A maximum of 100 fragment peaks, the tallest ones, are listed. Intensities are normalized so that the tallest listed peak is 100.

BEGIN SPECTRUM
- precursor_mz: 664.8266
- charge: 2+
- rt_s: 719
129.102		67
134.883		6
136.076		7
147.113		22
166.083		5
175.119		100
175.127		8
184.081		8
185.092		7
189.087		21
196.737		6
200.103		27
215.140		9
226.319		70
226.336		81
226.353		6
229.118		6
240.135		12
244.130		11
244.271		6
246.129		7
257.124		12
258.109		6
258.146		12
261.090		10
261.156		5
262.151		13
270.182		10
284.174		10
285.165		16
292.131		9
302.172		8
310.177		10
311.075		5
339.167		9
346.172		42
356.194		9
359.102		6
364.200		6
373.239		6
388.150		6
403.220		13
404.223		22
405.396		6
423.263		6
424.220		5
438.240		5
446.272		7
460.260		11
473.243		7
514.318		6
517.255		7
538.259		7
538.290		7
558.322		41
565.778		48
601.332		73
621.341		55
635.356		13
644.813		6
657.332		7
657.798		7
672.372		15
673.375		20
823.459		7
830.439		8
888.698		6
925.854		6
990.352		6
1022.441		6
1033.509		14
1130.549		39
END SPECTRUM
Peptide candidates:
1) AQPSDSAPEKGNK (90%)
Mods: none
Formula: C54H89N17O22
Calculated mass: 1327.6368 Da
Error: +1.4 ppm
From protein: Myc box-dependent-interacting protein 1 (Bin1, O08839)
Neutral mass: 1327.639 Da
Ions assigned: 129.102: y1-H2O | 200.103: b2 | 147.113: y1 | 672.372: y6 | 244.130: y2-NH3 | 830.439: y8 | 446.272: y4 | 261.156: y2

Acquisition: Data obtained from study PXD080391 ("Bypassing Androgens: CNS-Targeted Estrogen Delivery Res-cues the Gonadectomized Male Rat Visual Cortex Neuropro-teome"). Sample origin: Rattus norvegicus. The sample: strain: Brown Norway; material: visual cortex. The protease used was trypsin. The mass spectrometer was Orbitrap Exploris 480.